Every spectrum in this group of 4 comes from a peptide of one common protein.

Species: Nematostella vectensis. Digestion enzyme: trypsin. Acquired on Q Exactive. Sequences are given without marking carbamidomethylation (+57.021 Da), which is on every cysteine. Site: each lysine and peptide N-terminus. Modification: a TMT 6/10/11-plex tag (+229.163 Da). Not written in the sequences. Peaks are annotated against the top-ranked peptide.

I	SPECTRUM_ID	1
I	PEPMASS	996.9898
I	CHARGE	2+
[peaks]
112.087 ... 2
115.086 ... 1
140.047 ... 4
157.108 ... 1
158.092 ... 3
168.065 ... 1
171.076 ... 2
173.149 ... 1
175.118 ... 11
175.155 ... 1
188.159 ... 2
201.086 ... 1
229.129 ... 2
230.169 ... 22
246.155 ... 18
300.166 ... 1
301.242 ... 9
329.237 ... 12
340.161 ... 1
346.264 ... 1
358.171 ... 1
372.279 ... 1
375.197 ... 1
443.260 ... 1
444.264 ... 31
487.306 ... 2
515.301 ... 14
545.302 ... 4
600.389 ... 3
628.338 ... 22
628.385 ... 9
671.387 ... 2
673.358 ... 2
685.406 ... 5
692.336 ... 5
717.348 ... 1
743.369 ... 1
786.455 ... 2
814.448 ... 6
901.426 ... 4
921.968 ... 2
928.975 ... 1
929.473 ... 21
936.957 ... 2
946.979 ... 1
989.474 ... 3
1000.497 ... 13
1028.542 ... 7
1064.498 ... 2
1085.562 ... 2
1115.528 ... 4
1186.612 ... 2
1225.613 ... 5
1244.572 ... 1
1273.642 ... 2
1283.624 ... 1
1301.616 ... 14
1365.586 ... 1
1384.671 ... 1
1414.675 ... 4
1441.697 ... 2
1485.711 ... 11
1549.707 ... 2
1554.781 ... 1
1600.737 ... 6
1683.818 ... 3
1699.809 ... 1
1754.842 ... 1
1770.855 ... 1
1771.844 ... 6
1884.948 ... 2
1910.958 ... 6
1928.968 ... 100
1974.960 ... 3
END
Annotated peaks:
ion	m/z
Imm-R-NH3	112.09
y1-H2O	157.11
y1-NH3	158.09
y1	175.12
internal-EA	201.09
y2-NH3	229.13
cleaved tag	230.17
y2	246.16
a1	301.24
b1	329.24
y3-NH3	358.17
y3	375.20
b2	444.26
a3	487.31
b3	515.30
y5	545.30
a4	600.39
y6-CH4SO	628.34
b4	628.39
b5	685.41
y6	692.34
y7-CH4SO	743.37
a6	786.46
b6	814.45
b7	929.47
y10-CH4SO	1000.50
b8	1028.54
y10	1064.50
b9	1085.56
y11-CH4SO	1115.53
b10	1186.61
y12-CH4SO	1244.57
b11-H2O	1283.62
y13	1365.59
b12-CH4SO	1384.67
y14-CH4SO	1414.68
b13-CH4SO	1441.70
y15-CH4SO	1485.71
y15	1549.71
b14-CH4SO	1554.78
y16-CH4SO	1600.74
b15-CH4SO	1683.82
Call: VDALGEDVGTDM[Oxidation]GIEAR (99%)

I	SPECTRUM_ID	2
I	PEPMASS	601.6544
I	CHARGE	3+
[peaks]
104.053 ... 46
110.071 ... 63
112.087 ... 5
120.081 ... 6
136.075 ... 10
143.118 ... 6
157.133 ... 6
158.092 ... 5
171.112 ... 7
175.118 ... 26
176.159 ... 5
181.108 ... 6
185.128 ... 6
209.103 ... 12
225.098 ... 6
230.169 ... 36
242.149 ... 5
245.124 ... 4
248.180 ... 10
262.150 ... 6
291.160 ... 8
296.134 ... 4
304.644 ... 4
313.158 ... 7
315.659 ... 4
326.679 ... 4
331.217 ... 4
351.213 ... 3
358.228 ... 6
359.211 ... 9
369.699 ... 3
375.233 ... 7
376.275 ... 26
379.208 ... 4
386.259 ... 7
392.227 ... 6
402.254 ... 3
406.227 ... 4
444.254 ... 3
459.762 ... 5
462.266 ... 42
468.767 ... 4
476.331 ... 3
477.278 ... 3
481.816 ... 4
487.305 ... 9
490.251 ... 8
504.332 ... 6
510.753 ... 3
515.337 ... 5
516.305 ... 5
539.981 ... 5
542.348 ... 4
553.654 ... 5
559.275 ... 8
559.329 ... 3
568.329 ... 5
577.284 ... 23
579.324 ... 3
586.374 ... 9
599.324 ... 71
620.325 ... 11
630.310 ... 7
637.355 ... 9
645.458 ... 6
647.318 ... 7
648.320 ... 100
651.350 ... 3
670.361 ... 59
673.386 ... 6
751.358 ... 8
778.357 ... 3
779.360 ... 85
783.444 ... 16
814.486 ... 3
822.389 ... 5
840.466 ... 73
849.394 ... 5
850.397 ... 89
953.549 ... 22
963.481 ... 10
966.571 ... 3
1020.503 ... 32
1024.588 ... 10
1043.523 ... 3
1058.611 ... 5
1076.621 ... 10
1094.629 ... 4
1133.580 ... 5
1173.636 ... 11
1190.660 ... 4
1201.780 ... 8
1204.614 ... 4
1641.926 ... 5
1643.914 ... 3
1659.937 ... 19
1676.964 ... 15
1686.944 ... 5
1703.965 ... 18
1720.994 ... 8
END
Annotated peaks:
ion	m/z
Imm-M	104.05
Imm-H	110.07
Imm-R-NH3	112.09
internal-LG-CO	143.12
internal-AL-CO	157.13
y1-NH3	158.09
internal-LG	171.11
y1	175.12
internal-AH-CO	181.11
internal-AL	185.13
internal-AH	209.10
internal-HS	225.10
cleaved tag	230.17
internal-ALG	242.15
y2-NH3	245.12
y2	262.15
y5-H2O 2+	291.16
internal-AHS	296.13
y6-H2O 2+	326.68
a1	331.22
b1	359.21
y3	375.23
internal-GLAH	379.21
y7 2+	392.23
y4-H2O	444.25
y4	462.27
y9-NH3 2+	468.77
y9 2+	477.28
b2	490.25
b3-H2O	559.28
b3	577.28
y5	599.32
a4	620.33
b4-H2O	630.31
b4	648.32
y6	670.36
b5	779.36
y7	783.44
y8	840.47
b6	850.40
y9	953.55
b7	963.48
b8	1020.50
y10	1024.59
b9	1133.58
b10	1204.61
Call: EMSAMALGLAHSLSR (99%)

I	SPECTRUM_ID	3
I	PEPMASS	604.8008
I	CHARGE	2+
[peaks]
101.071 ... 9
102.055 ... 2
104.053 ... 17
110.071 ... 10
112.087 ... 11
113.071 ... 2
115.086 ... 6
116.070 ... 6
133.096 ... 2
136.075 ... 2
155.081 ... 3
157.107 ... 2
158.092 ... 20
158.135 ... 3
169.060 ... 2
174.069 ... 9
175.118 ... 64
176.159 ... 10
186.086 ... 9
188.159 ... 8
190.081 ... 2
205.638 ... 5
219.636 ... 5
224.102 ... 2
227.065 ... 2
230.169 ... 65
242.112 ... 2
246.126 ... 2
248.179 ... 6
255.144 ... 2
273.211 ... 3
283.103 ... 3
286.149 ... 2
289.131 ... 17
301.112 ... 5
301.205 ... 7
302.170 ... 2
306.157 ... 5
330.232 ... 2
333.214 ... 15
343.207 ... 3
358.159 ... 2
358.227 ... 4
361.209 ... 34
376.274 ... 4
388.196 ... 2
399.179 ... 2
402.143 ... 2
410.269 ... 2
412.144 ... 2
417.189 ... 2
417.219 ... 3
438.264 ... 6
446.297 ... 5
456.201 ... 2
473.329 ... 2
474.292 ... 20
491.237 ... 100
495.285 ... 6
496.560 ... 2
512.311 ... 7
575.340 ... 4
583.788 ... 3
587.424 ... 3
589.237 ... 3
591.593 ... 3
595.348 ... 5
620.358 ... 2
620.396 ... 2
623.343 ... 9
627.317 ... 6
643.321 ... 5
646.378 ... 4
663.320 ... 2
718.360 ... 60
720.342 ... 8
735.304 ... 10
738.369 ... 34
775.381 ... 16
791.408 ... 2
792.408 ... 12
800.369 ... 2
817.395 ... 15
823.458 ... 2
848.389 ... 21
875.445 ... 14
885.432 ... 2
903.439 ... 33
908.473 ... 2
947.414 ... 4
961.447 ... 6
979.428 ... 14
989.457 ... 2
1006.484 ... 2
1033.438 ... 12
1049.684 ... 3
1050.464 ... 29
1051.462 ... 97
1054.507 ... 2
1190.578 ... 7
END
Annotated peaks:
ion	m/z
Imm-Q	101.07
Imm-E	102.06
Imm-M	104.05
Imm-R-NH3	112.09
y1-H2O	157.11
y1-NH3	158.09
y1	175.12
internal-GQ	186.09
cleaved tag	230.17
y2-NH3	289.13
internal-DGQ	301.11
y2	306.16
a1	333.21
internal-IED	358.16
b1	361.21
y3-NH3	417.19
a2	446.30
b2	474.29
y4	491.24
a3	575.34
y5-NH3	589.24
b4	718.36
y6	735.30
b5	775.38
y7	848.39
a6	875.45
b6-H2O	885.43
b6	903.44
Call: MIEDGQMR (98%)

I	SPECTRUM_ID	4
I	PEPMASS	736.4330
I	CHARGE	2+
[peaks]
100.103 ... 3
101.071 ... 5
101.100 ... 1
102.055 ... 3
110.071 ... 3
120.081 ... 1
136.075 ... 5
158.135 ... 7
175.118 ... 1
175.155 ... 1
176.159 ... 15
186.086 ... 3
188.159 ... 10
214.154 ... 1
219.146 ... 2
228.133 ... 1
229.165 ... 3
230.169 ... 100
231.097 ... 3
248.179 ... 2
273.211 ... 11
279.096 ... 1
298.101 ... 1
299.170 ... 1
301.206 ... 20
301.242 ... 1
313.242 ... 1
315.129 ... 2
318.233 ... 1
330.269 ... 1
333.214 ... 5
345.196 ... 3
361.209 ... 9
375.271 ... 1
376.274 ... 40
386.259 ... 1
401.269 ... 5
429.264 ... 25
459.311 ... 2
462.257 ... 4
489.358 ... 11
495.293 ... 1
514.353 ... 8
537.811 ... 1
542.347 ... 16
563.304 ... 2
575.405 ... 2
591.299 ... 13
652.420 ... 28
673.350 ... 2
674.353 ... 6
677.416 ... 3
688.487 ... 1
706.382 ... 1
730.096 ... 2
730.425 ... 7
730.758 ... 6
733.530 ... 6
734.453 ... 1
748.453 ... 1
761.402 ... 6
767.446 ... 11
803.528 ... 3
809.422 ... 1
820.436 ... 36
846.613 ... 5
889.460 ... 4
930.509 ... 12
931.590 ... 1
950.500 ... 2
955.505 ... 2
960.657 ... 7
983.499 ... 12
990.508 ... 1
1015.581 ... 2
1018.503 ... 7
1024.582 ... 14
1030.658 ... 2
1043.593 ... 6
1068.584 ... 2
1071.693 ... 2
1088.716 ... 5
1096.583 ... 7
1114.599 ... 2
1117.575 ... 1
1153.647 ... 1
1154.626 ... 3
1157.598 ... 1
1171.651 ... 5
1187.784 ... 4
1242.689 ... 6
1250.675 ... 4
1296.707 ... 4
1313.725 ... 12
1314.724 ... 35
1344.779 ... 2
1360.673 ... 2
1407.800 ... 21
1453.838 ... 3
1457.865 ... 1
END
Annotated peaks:
ion	m/z
Imm-Q	101.07
Imm-Y	136.08
cleaved tag	230.17
a1	273.21
b1	301.21
y1	376.27
a2	401.27
b2	429.26
y2	489.36
a3	514.35
b3	542.35
y3	652.42
y4	767.45
b5	820.44
y5	930.51
a6	955.51
b6	983.50
y6	1043.59
a7	1068.58
b7	1096.58
y7-H2O	1153.65
y7-NH3	1154.63
y7	1171.65
Call: AQLYDYLK (99%)

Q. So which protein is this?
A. Nucleolar protein 58 (NEMVEDRAFT_v1g238448, A7RI45).

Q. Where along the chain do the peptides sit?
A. EMSAMALGLAHSLSR (135-149), AQLYDYLK (270-277), VDALGEDVGTDMGIEAR (373-389), MIEDGQMR (398-405).

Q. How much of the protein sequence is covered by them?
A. The coverage comes to 48 of 514 residues, or 9%.